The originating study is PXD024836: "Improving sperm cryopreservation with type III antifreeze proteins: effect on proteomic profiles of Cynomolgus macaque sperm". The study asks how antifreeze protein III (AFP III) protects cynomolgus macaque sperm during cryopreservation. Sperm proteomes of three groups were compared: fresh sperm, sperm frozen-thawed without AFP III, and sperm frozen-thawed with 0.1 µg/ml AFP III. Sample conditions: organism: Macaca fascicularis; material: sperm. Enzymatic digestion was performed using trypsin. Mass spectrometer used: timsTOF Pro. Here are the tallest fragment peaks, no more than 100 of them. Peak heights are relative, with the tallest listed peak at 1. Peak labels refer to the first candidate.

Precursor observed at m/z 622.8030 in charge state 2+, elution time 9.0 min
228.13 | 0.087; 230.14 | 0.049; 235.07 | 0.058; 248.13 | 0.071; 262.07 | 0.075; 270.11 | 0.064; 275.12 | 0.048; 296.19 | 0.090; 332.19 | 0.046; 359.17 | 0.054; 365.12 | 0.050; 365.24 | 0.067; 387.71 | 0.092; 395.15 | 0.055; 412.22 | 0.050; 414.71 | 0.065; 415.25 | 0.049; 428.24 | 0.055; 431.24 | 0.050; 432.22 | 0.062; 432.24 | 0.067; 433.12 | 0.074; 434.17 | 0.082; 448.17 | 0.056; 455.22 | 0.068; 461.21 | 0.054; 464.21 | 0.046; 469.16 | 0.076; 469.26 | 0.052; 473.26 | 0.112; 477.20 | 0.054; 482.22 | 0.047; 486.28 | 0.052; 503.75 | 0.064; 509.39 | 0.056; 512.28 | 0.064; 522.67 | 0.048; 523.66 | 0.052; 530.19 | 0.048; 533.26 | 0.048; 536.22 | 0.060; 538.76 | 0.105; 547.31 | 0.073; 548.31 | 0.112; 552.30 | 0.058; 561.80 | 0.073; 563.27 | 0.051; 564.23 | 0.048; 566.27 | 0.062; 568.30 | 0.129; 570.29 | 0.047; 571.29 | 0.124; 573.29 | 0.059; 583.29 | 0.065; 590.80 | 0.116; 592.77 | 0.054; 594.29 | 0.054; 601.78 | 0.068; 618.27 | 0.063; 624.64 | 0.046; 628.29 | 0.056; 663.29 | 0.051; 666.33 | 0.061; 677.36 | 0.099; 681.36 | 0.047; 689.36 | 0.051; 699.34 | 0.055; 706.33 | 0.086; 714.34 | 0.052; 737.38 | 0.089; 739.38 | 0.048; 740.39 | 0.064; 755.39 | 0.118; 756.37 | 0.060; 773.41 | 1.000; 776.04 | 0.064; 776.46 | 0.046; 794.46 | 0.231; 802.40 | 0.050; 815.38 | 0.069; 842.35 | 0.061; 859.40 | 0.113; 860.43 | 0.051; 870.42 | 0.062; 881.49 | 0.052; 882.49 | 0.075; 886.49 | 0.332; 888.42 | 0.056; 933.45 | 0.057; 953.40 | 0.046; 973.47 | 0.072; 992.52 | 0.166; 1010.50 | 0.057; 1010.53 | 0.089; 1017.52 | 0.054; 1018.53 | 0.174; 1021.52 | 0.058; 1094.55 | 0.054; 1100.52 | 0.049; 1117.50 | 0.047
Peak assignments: b2 235.07; y3 431.24; y7-H2O++ 432.24; b5 564.23; y4 568.30; y9-H2O++ 570.29; precursor-CH4SO++ 590.80; y6 794.46; y7 881.49; y8-H2O 992.52; y8 1010.53
Suggested sequence: SM[Oxidation]ESLIHHFK, 85%; else none of these, 15%
Modifications: oxidation on M2
Formula: C55H85N15O16S
Error: -8.4 ppm
Share of listed intensity explained: 13%
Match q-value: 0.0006
Neutral mass: 1243.591 Da